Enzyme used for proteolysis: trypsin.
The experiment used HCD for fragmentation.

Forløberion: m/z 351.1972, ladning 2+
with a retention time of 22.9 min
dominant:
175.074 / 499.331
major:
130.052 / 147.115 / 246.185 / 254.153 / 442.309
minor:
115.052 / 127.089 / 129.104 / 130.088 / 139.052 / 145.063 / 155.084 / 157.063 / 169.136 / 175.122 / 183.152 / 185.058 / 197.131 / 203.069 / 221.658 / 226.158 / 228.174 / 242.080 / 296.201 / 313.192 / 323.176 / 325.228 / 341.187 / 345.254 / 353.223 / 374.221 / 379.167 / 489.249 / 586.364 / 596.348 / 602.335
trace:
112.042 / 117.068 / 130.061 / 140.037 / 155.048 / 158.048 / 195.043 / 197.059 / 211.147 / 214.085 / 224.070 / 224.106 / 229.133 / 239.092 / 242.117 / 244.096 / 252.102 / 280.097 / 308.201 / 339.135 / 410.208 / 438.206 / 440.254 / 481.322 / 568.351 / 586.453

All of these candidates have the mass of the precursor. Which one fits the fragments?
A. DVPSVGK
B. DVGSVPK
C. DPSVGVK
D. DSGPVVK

DSGPVVK, option D. b and y ions matched to peaks: 2 for A, 2 for B, 3 for C and 8 for D.

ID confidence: almost certain, 99%
Assignments: 117.07 [SG-CO internal]; 127.09 [GP-CO internal]; 129.10 [y1-H2O+]; 130.09 [y1-NH3+]; 145.06 [SG internal]; 147.12 [y1+]; 155.08 [GP internal]; 169.14 [PV-CO internal]; 175.07 [a2+]; 185.06 [b2-H2O+]; 197.13 [PV internal]; 203.07 [b2+]; 221.66 [y4++]; 224.11 [SGP-H2O internal]; 228.17 [y2-H2O+]; 242.08 [b3-H2O+]; 242.12 [SGP internal]; 246.19 [y2+]; 254.15 [GPV internal]; 296.20 [PVV internal]; 339.14 [b4-H2O+]; 341.19 [SGPV internal]; 345.25 [y3+]; 353.22 [GPVV internal]; 438.21 [b5-H2O+]; 442.31 [y4+]; 499.33 [y5+]; 568.35 [y6-H2O+]; 586.36 [y6+]